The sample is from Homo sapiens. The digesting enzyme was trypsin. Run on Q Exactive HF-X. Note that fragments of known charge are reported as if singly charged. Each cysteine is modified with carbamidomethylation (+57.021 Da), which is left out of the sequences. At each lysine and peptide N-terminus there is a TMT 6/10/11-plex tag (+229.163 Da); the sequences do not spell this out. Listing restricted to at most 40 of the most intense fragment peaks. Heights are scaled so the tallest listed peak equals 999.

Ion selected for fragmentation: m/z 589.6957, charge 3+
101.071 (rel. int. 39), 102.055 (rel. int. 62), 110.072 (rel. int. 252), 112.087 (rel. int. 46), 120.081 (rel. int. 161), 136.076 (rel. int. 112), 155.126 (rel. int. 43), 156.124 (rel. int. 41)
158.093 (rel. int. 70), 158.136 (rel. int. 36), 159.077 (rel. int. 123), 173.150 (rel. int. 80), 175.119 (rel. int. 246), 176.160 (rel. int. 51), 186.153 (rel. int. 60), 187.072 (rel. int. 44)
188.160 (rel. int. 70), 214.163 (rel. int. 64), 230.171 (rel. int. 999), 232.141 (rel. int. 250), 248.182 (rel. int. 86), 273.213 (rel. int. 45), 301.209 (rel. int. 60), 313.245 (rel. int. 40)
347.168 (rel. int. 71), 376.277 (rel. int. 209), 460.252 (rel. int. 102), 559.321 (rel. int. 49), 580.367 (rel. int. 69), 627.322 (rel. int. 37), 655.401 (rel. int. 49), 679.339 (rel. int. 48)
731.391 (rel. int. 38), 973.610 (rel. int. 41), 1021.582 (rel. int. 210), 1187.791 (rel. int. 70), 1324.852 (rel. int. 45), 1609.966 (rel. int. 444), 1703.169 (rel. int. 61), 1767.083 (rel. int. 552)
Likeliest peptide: SSNGGVVKGFK [0.60] or SRVLKQHVGER [0.05]
Different peptides fit this precursor.
Fragment assignments (first sequence):
101.071 (rel. int. 39) (n/a), 102.055 (rel. int. 62) (n/a), 110.072 (rel. int. 252) (n/a), 112.087 (rel. int. 46) (n/a), 120.081 (rel. int. 161) (imm F), 136.076 (rel. int. 112) (n/a), 155.126 (rel. int. 43) (n/a), 156.124 (rel. int. 41) (n/a)
158.093 (rel. int. 70) (n/a), 158.136 (rel. int. 36) (n/a), 159.077 (rel. int. 123) (n/a), 173.150 (rel. int. 80) (n/a), 175.119 (rel. int. 246) (n/a), 176.160 (rel. int. 51) (n/a), 186.153 (rel. int. 60) (n/a), 187.072 (rel. int. 44) (n/a)
188.160 (rel. int. 70) (n/a), 214.163 (rel. int. 64) (n/a), 230.171 (rel. int. 999) (cleaved tag), 232.141 (rel. int. 250) (n/a), 248.182 (rel. int. 86) (n/a), 273.213 (rel. int. 45) (n/a), 301.209 (rel. int. 60) (n/a), 313.245 (rel. int. 40) (n/a)
347.168 (rel. int. 71) (n/a), 376.277 (rel. int. 209) (y1), 460.252 (rel. int. 102) (n/a), 559.321 (rel. int. 49) (n/a), 580.367 (rel. int. 69) (y3), 627.322 (rel. int. 37) (n/a), 655.401 (rel. int. 49) (n/a), 679.339 (rel. int. 48) (n/a)
731.391 (rel. int. 38) (b6), 973.610 (rel. int. 41) (n/a), 1021.582 (rel. int. 210) (n/a), 1187.791 (rel. int. 70) (n/a), 1324.852 (rel. int. 45) (n/a), 1609.966 (rel. int. 444) (n/a), 1703.169 (rel. int. 61) (n/a), 1767.083 (rel. int. 552) (prec)